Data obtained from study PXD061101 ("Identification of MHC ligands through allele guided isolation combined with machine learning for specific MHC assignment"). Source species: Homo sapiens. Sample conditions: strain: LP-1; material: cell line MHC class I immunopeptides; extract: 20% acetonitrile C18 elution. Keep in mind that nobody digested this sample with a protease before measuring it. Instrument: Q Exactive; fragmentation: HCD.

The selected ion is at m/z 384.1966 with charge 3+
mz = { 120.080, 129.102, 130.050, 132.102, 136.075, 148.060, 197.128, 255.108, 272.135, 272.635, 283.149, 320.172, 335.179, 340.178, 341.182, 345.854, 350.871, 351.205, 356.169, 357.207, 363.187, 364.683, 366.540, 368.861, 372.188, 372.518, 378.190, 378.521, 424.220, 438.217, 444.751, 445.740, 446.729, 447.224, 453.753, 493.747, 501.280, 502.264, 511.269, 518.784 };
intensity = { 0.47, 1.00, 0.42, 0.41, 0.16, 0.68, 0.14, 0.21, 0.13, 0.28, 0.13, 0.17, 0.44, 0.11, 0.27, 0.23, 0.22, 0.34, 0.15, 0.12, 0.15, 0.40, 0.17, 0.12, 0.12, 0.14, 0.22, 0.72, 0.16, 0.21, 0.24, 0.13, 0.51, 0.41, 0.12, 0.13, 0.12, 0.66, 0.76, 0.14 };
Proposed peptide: DRYHRFKE
Estimated confidence: very likely, 95%
Close rivals: none
Mods: none | Chemical formula: C51H75N17O14 | Theoretical neutral mass: 1149.5679 Da | Share of listed intensity explained: 41% | Bonds covered: 5 of 7 | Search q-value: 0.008 | From protein: Spectrin alpha chain, non-erythrocytic 1 (SPTAN1, Q13813) | Location: 24-31 | Protein's organism: Homo sapiens | Measured neutral mass: 1149.568 Da
Peaks accounted for: 148.060 [y1]; 345.854 [y7³⁺]; 272.135 [b2]; 364.683 [b5²⁺]; 438.217 [b6²⁺]; 502.264 [b7²⁺]; 130.050 [y1-H2O]; 255.108 [b2-NH3]; 356.169 [b5-NH3²⁺]; 493.747 [b7-NH3²⁺]; 378.190 [prec-H2O³⁺]; 378.521 [prec-NH3³⁺]; 120.080 [imm(F)]; 136.075 [imm(Y)]